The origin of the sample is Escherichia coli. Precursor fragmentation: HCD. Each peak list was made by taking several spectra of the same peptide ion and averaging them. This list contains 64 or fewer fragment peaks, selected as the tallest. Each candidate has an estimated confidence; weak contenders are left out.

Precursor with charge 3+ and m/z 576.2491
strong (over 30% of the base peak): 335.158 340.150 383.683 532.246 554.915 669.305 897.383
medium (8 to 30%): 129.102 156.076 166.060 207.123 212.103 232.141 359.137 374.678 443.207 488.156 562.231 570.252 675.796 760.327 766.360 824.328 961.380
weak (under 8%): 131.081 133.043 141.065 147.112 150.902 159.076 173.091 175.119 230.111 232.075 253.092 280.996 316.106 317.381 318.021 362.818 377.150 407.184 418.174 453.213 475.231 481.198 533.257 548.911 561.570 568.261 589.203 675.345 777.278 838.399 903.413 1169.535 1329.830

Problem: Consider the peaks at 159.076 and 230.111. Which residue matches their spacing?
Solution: The distance between the peaks is 71.035, which fits the residue mass of alanine (A), 71.037.

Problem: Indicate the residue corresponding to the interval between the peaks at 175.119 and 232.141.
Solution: Difference 57.022, in line with glycine (G) (residue mass 57.021).

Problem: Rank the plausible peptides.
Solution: GTAM[Oxidation]NPVDHPHGGGEGR and a sodium ion in place of a proton (+21.982 Da), position not fixed by the fragments (confidence 0.99)

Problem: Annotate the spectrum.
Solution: 131.08 (a2) | 141.07 (b2-H2O) | 159.08 (b2) | 173.09 (internal TA) | 175.12 (y1) | 212.10 (b3-H2O) | 230.11 (b3) | 232.14 (y2) | 335.16 (y7^2+) | 359.14 (b4-H2O) | 374.68 (y8-H2O^2+) | 377.15 (b4) | 383.68 (y8^2+) | 443.21 (y9-H2O^2+) | 475.23 (y5) | 481.20 (b9^2+) | 532.25 (y6) | 533.26 (y6 iso1) | 554.92 (parent-CH4SO^3+) | 570.25 (y11^2+) | 669.31 (y7) | 675.80 (y13^2+) | 760.33 (b8-CH4SO) | 766.36 (y8) | 824.33 (b8) | 897.38 (b9-CH4SO) | 903.41 (y9) | 961.38 (b9)